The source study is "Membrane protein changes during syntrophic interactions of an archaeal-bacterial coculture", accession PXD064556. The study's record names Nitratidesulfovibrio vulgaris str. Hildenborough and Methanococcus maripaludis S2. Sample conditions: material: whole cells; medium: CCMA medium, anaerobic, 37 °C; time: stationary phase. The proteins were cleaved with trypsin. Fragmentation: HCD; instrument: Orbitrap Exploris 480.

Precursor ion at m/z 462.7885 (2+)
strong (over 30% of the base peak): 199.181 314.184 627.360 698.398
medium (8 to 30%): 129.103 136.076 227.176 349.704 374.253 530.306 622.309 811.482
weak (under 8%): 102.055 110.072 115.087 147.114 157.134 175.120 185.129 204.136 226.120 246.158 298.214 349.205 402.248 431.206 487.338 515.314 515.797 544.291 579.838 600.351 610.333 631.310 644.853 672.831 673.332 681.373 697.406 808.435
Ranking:
* IIAPQNLR, 0.99
PTMs: none; Elemental formula: C41H73N13O11; Calculated mass: 923.5553 Da; Error: +7.8 ppm; Backbone bonds with an ion: 6 of 7; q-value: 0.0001; From protein: Uncharacterized protein (Dvul_2124, A0A0H3A9S9); Position in protein: 21-28; Neutral mass: 923.562 Da
Matched peaks:
mz,ion
175.120,y1
402.248,y3
530.306,y4
627.360,y5
314.184,y5(2+)
698.398,y6
349.704,y6(2+)
811.482,y7
227.176,b2
298.214,b3
610.333,y5-NH3
681.373,y6-NH3
199.181,a2
157.134,internal IA-CO
185.129,internal IA
226.120,internal PQ